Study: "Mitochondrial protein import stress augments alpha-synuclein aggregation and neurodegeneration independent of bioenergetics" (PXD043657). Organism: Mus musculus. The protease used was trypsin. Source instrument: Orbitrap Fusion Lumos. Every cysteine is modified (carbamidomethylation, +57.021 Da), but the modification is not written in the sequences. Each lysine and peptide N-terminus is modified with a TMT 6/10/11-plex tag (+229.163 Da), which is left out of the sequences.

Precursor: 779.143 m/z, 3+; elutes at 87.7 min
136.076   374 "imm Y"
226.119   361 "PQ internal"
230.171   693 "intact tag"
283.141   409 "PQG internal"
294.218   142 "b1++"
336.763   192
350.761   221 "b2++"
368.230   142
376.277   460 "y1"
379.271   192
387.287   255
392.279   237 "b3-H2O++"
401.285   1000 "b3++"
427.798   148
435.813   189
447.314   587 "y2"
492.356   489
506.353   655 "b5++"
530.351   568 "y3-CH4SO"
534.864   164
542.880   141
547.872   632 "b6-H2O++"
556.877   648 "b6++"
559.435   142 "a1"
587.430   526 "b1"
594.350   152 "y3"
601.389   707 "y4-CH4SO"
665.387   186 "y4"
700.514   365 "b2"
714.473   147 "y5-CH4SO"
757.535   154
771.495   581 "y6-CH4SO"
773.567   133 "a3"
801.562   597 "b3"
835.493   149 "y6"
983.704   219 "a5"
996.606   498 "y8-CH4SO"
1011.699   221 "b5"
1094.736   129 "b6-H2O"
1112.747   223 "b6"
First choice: KLTPITYPQGLAM(ox)AK
Match confidence: 99%
Other possibilities: none
Modifications: oxidation on M13; Elemental formula: C99[13C]12H186N21[15N]3O27S; Calculated monoisotopic mass: 2334.3954 Da; Bonds covered: 10 of 14; Protein's organism: Mus musculus; Neutral mass: 2334.407 Da